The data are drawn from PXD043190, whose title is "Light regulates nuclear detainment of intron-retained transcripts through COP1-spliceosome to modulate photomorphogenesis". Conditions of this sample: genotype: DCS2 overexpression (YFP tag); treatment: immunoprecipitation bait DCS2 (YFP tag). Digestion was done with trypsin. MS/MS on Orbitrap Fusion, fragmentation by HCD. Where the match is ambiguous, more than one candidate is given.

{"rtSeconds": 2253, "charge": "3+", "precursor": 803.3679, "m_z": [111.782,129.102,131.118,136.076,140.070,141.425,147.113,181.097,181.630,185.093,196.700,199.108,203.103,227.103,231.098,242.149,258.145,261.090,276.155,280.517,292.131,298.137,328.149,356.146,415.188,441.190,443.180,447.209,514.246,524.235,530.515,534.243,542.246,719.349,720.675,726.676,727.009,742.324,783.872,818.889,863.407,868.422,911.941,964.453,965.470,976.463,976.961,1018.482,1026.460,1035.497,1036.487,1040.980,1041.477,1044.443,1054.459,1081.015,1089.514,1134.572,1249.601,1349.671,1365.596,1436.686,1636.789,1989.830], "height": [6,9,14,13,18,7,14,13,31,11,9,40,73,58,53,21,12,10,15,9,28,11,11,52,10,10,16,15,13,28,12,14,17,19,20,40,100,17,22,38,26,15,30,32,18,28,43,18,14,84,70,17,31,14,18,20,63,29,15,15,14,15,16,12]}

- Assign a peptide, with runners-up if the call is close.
  TEPEESVAESSQVATSNKEEEK (very high, 99%)

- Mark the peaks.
  y1-H2O 129.102 | y1 147.113 | y3^2 203.103 | b2 231.098 | y2-H2O 258.145 | y2 276.155 | b3 328.149 | EPE internal 356.146 | PEES internal 443.180 | y4 534.243 | PEESV internal 542.246 | y20^3 726.676 | y20^3 M+1 727.009 | y15^2 818.889 | y7 863.407 | y16^2 868.422 | y17^2 911.941 | y8 964.453 | y18^2 976.463 | y18^2 M+1 976.961 | y9-NH3 1018.482 | y9 1035.497 | y19^2 1040.980 | y19^2 M+1 1041.477 | y20^2 1089.514 | y10 1134.572 | y12 1349.671 | y13 1436.686 | y15 1636.789